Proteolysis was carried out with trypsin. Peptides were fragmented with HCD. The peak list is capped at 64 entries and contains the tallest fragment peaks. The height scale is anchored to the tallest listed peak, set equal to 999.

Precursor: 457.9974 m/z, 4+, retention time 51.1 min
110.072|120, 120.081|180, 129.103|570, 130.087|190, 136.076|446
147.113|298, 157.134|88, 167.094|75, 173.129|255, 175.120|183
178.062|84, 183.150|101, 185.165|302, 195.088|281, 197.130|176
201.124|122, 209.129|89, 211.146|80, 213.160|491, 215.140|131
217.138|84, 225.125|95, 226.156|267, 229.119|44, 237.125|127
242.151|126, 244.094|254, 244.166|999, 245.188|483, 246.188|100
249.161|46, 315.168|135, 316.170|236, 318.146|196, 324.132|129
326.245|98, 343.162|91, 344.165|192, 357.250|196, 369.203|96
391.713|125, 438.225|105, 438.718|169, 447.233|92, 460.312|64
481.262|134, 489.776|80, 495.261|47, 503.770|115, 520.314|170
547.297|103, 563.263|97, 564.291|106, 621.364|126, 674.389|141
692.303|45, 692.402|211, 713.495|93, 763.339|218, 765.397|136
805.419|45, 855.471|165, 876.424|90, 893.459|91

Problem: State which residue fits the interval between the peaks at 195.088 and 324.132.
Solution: The match is glutamate (E): gap 129.044, residue mass 129.043.

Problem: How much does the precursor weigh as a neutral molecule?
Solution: Using (m/z − 1.00728) × 4, the mass is 1827.960 Da.

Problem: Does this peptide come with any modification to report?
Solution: No modification to report.

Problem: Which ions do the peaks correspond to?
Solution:
147.11	y1
244.17	y2
357.25	y3
520.31	y4
621.36	y5
692.40	y6
195.09	b2
324.13	b3
765.40	b7
893.46	b8
447.23	b8 2+
503.77	b9 2+
129.10	y1-H2O
130.09	y1-NH3
226.16	y2-H2O
674.39	y6-H2O
805.42	y7-H2O
563.26	b5-H2O
318.15	b6-NH3 2+
876.42	b8-NH3
438.23	b8-H2O 2+
438.72	b8-NH3 2+
495.26	b9-NH3 2+
167.09	a2
183.15	internal-LP-CO
211.15	internal-LP
242.15	internal-LQ
316.17	internal-LMA
110.07	imm H
136.08	imm Y

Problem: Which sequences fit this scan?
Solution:
* GHEKEALQLMATYLPK, probability 99%

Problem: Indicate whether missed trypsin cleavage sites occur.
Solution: Total missed: 1 (after K4).

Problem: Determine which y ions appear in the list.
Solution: y1, y2, y3, y4, y5 and y6.

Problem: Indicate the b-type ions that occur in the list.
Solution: b2, b3, b7, b8 and b9.